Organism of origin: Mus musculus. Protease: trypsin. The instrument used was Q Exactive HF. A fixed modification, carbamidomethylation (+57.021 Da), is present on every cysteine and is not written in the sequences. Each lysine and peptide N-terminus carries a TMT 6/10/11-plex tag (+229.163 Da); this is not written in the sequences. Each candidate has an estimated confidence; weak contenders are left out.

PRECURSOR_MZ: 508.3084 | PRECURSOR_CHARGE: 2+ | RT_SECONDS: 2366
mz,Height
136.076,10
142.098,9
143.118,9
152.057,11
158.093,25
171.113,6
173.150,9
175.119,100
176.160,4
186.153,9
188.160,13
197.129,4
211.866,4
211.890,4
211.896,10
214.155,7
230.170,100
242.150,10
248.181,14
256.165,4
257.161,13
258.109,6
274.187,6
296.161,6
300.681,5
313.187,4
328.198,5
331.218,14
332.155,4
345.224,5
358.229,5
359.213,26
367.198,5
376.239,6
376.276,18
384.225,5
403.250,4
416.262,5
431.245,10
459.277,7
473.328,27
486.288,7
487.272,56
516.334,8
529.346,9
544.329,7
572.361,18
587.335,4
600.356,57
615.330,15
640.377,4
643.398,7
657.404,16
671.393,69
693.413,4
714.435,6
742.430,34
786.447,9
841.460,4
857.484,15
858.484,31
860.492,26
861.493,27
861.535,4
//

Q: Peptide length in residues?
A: 7 amino acid residues.

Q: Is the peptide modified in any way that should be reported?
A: No reportable modification.

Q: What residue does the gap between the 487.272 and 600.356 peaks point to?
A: The separation is 113.084, consistent with leucine or isoleucine (L/I) at residue mass 113.084.

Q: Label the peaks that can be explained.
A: y1 = 175.119, y2 = 274.187, y3 = 345.224, y4 = 416.262, y5 = 529.346, y6 = 657.404, b1 = 359.213, b2 = 487.272, b3 = 600.356, b4 = 671.393, b5 = 742.430, y1-NH3 = 158.093, y2-NH3 = 257.161, y3-NH3 = 328.198, y6-NH3 = 640.377, a1 = 331.218, a2 = 459.277, a3 = 572.361, a4 = 643.398, a5 = 714.435, internal-AV-CO = 143.118, internal-AV = 171.113, internal-QL-CO = 214.155, internal-QL = 242.150, internal-LAA = 256.165, internal-QLA = 313.187, internal-QLAA = 384.225, whole tag = 230.170

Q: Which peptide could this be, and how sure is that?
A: EQLAAVR
Confidence: confident, 99%
Competing matches: none